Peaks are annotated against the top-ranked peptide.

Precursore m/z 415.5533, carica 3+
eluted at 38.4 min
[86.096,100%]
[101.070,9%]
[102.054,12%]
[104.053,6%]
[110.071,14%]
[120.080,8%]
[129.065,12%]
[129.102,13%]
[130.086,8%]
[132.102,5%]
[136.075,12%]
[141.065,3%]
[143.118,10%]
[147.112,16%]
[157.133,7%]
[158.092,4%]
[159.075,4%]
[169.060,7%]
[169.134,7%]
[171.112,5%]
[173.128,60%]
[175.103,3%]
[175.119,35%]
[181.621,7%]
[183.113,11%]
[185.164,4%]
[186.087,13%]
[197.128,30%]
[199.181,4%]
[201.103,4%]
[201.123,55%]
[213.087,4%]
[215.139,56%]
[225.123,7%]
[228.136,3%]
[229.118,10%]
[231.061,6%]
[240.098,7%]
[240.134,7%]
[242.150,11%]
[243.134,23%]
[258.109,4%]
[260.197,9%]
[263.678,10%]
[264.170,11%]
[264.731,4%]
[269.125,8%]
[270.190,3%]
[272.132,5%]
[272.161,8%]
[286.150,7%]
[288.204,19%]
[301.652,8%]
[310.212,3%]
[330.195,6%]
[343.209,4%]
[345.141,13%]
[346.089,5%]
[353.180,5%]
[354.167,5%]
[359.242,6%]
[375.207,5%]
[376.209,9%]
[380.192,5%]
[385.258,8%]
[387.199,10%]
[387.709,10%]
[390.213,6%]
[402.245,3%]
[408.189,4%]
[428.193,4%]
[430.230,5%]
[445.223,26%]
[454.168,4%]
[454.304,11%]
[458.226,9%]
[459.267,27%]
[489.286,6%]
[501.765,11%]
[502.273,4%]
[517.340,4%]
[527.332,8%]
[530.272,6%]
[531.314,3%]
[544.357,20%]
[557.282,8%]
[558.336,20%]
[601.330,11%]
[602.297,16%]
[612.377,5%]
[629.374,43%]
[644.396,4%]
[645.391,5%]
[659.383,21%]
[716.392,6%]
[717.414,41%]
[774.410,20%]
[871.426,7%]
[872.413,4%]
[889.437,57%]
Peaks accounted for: y1 175.119; y2 288.204; y4 544.357; y5 659.383; y5^2 330.195; y6 774.410; y6^2 387.709; y7 889.437; y7^2 445.223; y8^2 501.765; b2 243.134; y1-NH3 158.092; y2-H2O 270.190; y4-NH3 527.332; y4-NH3^2 264.170; y7-H2O 871.426; y7-NH3 872.413; y9-H2O^2 557.282; b2-H2O 225.123; a2 215.139; DDD internal 346.089; immonium L/I 86.096; immonium Q 101.070; immonium E 102.054
Leading candidate: LEIDDDQKLR
P(correct): 99%
Mods: none; Molecular formula: C52H89N15O20; Theoretical neutral mass: 1243.6408 Da; Precursor error: -2.2 ppm; Share of listed intensity explained: 39%; Bond coverage: 7 of 9; Observed mass: 1243.638 Da

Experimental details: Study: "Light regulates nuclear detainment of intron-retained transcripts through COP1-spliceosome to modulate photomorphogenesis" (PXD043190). Sample organism: Arabidopsis thaliana. Experimental condition: genotype: DCS2 overexpression (YFP tag); treatment: immunoprecipitation bait DCS2 (YFP tag). The digest was prepared with trypsin. Acquired on Orbitrap Fusion with HCD.